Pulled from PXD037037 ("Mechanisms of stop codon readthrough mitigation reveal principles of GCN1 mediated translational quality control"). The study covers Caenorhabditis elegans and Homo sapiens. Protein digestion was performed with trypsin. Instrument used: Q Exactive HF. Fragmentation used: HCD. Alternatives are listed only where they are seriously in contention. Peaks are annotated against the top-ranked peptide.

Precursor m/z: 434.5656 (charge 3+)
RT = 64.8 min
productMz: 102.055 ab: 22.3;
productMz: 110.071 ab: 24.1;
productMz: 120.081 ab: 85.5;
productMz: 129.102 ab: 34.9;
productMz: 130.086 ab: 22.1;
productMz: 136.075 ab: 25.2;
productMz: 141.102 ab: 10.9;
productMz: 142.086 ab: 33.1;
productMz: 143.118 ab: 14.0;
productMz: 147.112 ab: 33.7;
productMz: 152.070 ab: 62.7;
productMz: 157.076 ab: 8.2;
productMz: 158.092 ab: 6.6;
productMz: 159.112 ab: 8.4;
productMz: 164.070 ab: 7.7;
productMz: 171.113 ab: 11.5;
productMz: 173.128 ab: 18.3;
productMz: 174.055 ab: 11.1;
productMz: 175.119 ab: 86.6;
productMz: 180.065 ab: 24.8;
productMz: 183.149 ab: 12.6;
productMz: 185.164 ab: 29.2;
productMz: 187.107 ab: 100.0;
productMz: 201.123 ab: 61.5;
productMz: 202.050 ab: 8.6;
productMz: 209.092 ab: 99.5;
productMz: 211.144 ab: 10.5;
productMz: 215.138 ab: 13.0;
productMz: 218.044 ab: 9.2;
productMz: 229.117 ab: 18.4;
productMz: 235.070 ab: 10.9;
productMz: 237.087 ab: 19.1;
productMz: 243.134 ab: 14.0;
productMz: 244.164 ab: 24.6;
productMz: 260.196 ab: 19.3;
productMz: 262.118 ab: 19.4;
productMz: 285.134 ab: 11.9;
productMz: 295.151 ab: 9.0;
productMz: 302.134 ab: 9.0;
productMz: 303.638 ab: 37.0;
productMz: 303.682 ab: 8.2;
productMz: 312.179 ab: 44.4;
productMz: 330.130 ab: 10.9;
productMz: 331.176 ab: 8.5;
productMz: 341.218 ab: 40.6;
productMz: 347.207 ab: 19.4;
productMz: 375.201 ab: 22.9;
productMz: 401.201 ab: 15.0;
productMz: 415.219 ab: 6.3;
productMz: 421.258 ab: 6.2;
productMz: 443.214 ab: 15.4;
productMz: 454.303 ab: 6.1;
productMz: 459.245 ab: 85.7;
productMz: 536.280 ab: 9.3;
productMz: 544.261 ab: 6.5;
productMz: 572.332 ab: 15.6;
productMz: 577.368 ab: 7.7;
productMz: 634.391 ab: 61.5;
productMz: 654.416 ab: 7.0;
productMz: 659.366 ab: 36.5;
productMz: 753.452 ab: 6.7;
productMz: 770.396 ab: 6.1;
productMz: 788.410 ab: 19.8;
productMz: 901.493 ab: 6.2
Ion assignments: 175.119 = y1, 312.179 = y2, 459.245 = y3, 572.332 = y4, 659.366 = y5, 788.410 = y6, 901.493 = y7, 401.201 = b3, 158.092 = y1-NH3, 295.151 = y2-NH3, 770.396 = y6-H2O, 415.219 = int(K[Carboxymethyl]DL), 544.261 = int(K[Carboxymethyl]DLE), 102.055 = immonium E, 110.071 = immonium H, 120.081 = immonium F
ID: VK[Carboxymethyl]DLESLFHR
Estimated probability: 65%
Runners-up: none in contention